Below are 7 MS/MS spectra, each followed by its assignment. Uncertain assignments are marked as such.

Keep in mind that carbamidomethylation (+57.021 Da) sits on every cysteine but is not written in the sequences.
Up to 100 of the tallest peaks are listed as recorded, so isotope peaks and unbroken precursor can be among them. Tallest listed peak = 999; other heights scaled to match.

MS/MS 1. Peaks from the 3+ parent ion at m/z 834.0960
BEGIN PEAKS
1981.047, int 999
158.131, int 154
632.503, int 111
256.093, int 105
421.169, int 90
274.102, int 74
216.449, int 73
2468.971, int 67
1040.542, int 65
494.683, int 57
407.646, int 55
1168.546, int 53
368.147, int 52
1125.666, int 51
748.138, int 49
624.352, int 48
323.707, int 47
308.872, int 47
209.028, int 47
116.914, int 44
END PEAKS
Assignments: 1981.047 (y18), 1040.542 (y19^2+), 274.102 (b3), 421.169 (b4), 256.093 (b3-H2O)
Candidate sequences:
- DSAFVPLLSCHTANIESPTSILK (confidence 0.60)

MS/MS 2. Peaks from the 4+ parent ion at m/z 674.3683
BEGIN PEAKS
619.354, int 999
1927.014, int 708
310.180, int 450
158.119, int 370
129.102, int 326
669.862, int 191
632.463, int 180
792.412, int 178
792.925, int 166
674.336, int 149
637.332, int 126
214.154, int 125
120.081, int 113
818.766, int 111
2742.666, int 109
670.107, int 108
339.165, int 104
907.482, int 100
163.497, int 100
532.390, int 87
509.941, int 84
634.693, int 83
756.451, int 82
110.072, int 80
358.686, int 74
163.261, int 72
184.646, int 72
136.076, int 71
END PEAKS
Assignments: 619.354 (y5), 310.180 (y5^2+), 637.332 (y11^2+), 792.412 (y14^2+), 1927.014 (y17), 339.165 (b3-NH3), 214.154 (a2), 669.862 (prec-H2O^4+), 670.107 (prec-NH3^4+), 110.072 (imm(H)), 120.081 (imm(F))
Candidate sequences:
- QLNVNAKPFVPNVHAAEFVPSFLR (confidence 0.60)

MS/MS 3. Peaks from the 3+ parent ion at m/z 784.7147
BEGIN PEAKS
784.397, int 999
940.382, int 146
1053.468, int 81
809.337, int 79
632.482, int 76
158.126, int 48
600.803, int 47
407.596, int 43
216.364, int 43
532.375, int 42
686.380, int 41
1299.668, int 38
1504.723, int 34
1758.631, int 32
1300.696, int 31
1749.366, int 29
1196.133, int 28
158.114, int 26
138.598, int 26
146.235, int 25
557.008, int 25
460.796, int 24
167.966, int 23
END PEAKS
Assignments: 809.337 (y6), 940.382 (y7), 1053.468 (y8), 600.803 (b11^2+), 1299.668 (b12)
Candidate sequences:
- ESAIRPFINGDVIMEDFNER (confidence 0.60)

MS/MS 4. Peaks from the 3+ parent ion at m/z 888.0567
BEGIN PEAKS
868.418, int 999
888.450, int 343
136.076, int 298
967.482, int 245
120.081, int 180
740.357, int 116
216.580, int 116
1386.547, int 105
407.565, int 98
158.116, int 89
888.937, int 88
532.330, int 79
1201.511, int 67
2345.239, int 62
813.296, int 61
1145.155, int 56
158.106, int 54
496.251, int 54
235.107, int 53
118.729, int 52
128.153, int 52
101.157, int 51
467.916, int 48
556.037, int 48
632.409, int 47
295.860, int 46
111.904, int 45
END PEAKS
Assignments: 740.357 (y6), 868.418 (y8), 967.482 (y9), 235.107 (a2), 120.081 (imm(F)), 136.076 (imm(Y))
Candidate sequences:
- DFSYHYPSCDLYFVGASSEVYR (confidence 0.60)

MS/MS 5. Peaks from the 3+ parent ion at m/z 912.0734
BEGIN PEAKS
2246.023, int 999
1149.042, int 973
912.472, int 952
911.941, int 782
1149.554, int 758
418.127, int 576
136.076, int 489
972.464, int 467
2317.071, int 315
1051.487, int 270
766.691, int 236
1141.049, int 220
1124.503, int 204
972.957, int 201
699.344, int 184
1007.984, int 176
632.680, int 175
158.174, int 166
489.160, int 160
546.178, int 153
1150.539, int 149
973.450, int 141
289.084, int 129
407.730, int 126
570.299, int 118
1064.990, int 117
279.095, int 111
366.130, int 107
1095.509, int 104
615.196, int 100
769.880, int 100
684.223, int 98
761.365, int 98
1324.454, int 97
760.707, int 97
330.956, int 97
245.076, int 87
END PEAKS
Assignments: 570.299 (y5), 699.344 (y6), 769.880 (y14^2+), 972.464 (y19^2+), 1007.984 (y20^2+), 1051.487 (y21^2+), 2246.023 (y23), 2317.071 (y24), 289.084 (b2), 418.127 (b3), 489.160 (b4), 546.178 (b5), 761.365 (y14-NH3^2+), 1150.539 (y24-NH3^2+), 615.196 (b6-H2O), 245.076 (internal-DE)
Candidate sequences:
- (+42.01)-MDEAGSSASGGGFRPGVDSLDEPPNSR (confidence 0.90)
Modified residues: acetylation on the N-terminus

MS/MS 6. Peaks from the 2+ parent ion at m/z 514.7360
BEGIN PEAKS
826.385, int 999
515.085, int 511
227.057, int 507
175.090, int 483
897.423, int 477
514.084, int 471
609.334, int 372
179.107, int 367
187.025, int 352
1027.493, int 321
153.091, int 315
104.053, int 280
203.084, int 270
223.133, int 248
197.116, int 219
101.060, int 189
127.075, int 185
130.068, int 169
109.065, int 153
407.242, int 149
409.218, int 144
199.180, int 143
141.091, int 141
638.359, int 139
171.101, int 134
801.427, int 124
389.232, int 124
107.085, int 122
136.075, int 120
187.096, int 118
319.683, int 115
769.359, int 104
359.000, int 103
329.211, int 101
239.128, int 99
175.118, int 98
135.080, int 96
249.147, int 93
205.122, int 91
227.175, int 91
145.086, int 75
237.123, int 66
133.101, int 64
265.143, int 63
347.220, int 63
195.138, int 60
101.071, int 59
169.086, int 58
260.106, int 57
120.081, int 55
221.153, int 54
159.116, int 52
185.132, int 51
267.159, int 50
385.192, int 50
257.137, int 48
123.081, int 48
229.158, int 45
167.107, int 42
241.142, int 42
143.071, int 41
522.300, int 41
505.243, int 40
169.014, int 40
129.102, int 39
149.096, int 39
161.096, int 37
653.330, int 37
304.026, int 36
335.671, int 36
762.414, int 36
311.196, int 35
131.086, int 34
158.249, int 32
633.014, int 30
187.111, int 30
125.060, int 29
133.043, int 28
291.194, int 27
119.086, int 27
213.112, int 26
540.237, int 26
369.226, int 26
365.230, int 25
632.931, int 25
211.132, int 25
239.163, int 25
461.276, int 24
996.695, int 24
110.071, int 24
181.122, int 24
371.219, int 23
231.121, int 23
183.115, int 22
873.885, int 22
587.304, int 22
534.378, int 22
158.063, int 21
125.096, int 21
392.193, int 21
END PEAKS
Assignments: 175.118 (y1), 409.218 (y3), 522.300 (y4), 609.334 (y5), 769.359 (y6), 826.385 (y7), 897.423 (y8), 203.084 (b2), 260.106 (b3), 392.193 (y3-NH3), 175.090 (a2), 104.053 (imm(M)), 120.081 (imm(F)), 133.043 (imm(C(cam)))
Candidate sequences:
- MAGCSLSFR (confidence 0.99)
Modified residues: only the fixed ones

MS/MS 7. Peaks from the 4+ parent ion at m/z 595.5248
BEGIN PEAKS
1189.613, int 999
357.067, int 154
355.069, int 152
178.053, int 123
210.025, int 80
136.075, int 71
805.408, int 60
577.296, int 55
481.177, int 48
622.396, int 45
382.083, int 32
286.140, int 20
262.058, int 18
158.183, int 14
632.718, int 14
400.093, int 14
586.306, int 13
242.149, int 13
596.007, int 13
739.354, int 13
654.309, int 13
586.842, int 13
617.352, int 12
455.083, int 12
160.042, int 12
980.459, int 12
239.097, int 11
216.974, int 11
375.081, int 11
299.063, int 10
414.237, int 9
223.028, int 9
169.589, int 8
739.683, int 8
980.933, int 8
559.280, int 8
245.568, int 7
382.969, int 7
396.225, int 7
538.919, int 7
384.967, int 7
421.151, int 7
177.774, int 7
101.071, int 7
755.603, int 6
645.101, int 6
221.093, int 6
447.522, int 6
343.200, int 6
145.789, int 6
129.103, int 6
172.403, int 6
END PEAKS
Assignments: 617.352 (y4), 980.459 (y16^2+), 739.354 (y19^3+), 221.093 (b2), 101.071 (imm(Q)), 136.075 (imm(Y)), 739.683 (y19^3+ 13C)
Candidate sequences:
- YGAQCTSAHSQEELAEWQKR (confidence 0.60)

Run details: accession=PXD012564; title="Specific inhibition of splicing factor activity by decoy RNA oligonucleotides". The sample material stems from Homo sapiens. Digestion of the proteins employed trypsin. Measured on Q Exactive. The software merged each recognised isotope cluster into one peak at charge 1.